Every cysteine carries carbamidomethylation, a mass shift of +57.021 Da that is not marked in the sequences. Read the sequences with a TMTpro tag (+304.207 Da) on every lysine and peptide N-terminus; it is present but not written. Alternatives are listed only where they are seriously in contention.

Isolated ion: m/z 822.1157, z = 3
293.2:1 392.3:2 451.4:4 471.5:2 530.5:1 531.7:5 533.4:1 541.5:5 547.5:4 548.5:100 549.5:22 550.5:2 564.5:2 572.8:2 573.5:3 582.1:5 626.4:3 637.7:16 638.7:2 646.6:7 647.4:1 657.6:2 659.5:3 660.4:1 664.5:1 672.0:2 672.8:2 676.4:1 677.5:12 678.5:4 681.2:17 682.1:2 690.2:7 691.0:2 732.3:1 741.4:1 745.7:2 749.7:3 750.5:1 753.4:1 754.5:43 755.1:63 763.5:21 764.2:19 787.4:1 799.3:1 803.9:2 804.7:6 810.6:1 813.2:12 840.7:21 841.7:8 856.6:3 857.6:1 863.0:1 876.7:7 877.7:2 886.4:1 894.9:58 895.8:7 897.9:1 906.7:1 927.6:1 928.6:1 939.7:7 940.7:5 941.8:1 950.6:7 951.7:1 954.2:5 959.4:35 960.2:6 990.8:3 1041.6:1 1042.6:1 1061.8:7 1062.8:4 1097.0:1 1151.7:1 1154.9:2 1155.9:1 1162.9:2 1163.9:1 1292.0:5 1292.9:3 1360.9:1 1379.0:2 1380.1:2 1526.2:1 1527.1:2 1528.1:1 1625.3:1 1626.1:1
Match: EVMVLNATESFVYEPK
Confidence in the match: secure
Mass error: +1.5 ppm
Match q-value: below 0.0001
Protein's organism: Homo sapiens
Neutral mass: 2463.325 Da
Residues the ladder does not order: E1-V4
Peak labels:
* 548.5 = y2
* 894.9 = b13²⁺
* 754.5 = b11-H2O²⁺
* 959.4 = b14²⁺
* 549.5 = y2 13C
* 840.7 = y4
* 763.5 = b4
* 681.2 = b10-H2O²⁺
* 637.7 = b9-H2O²⁺
* 813.2 = b12²⁺
* 677.5 = y3
* 841.7 = y4 13C
* 690.2 = b10²⁺
* 1061.8 = b7
* 939.7 = y5
* 876.7 = b5
* 1292.0 = b9
* 582.1 = b8²⁺
* 940.7 = y5 13C
* 451.4 = y1
* 678.5 = y3 13C
* 1062.8 = b7 13C
* 1292.9 = b9 13C
* 659.5 = y3-H2O
* 990.8 = b6
* 877.7 = b5 13C
* 660.4 = y3-H2O 13C

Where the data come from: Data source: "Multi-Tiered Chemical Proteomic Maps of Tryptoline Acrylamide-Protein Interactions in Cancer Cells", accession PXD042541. The biological material was derived from Homo sapiens. Sample conditions: strain: Ramos; material: cells. enzyme=trypsin. Peptides were fragmented with CID. Low-resolution MS/MS; allow 0.5 m/z on fragment masses.